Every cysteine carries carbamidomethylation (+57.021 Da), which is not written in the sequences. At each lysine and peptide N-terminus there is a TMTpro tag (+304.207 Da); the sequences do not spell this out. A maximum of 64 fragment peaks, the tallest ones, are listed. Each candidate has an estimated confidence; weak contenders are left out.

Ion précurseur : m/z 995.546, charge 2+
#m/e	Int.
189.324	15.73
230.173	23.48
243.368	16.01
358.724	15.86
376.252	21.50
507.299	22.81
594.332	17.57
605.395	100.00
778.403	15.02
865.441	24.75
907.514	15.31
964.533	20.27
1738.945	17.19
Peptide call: AMSTTSVTSSQPGK
Reliability: 0.90
Theoretical neutral mass: 1989.0698 Da; Share of listed intensity explained: 67%; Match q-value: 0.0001; Protein match: Drebrin-like protein (Dbnl, Q62418); Position in protein: 275-288; Observed mass: 1989.077 Da; Order not fixed by the main ion series: T4-T8, S9-Q11, P12-K14
Peaks accounted for:
376.25 b1
507.30 b2
594.33 b3
605.40 y3
778.40 b5-H2O
865.44 b6-H2O
907.51 y6

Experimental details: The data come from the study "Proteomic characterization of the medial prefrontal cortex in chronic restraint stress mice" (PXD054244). Source organism: Mus musculus. Proteolysis: trypsin. Note that the instrument was Orbitrap Fusion Lumos.